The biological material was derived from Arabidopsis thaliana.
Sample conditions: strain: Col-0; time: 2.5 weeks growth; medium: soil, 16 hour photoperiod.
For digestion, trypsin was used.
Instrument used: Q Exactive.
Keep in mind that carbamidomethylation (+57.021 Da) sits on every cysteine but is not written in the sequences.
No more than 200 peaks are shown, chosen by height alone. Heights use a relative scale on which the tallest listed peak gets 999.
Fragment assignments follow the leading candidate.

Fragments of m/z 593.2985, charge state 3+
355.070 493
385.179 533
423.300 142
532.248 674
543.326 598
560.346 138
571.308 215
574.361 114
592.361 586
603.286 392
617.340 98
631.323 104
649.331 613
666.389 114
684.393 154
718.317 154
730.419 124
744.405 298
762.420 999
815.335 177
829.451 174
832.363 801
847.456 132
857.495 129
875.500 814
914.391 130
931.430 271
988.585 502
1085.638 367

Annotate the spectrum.
385.179 = y(4), 532.248 = y(5), 603.286 = y(6), 718.317 = y(7), 832.363 = y(8), 931.430 = y(9), 571.308 = b(6), 684.393 = b(7), 847.456 = b(8), 815.335 = y(8)-NH3, 914.391 = y(9)-NH3, 666.389 = b(7)-H2O, 829.451 = b(8)-H2O

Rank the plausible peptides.
LASLADLYVNDAFGTAH (confidence 0.99)

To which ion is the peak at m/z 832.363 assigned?
The annotation at m/z 832.363 is y(8), which stands for the last 8 residues (NDAFGTAH), charge 1+.

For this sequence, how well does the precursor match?
The calculated value is m/z 593.2967, and the resulting error is +3.0 ppm.

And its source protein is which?
Phosphoglycerate kinase 1, chloroplastic (PGK1, Q9LD57), residues 213 to 229 (other genes whose proteins hold it: 2).